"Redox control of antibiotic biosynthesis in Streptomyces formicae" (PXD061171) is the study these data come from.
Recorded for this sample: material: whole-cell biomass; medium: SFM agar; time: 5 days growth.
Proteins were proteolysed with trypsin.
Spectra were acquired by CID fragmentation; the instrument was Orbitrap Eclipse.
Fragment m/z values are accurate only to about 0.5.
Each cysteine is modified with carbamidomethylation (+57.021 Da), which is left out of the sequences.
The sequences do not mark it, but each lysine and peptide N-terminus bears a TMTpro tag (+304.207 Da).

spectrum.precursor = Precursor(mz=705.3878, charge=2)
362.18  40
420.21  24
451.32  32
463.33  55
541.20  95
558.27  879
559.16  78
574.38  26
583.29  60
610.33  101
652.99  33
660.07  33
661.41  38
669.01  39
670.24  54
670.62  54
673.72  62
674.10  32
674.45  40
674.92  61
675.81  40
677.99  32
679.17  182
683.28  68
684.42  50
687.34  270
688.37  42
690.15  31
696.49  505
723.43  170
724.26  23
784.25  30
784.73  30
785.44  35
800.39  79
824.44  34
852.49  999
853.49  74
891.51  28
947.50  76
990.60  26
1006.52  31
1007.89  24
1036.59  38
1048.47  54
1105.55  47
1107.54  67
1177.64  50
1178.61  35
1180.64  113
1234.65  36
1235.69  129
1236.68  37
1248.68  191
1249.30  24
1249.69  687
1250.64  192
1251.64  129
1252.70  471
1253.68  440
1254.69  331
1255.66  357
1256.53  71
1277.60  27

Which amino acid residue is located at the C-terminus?
That is arginine (R).

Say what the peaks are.
y5 (558.27), y6 +E (687.34), y7 +I (800.39), y8 +F (947.50), y9 +T (1048.47), b1 +G (362.18), b2 +T (463.33), b3 +F (610.33), b4 +I (723.43), b5 +E (852.49), b7 +PS (1036.59), b8 +A (1107.54), b9 +Q (1235.69), y5-NH3 (541.20), y6-NH3 (670.24), a5 (824.44), parent-H2O 2+ (696.49), y5 isotope (559.16), y6 isotope (688.37), b4 isotope (724.26), b5 isotope (853.49), b9 isotope (1236.68)

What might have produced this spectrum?
GTFIEPSAQR
Probability: 99%
Competing matches: none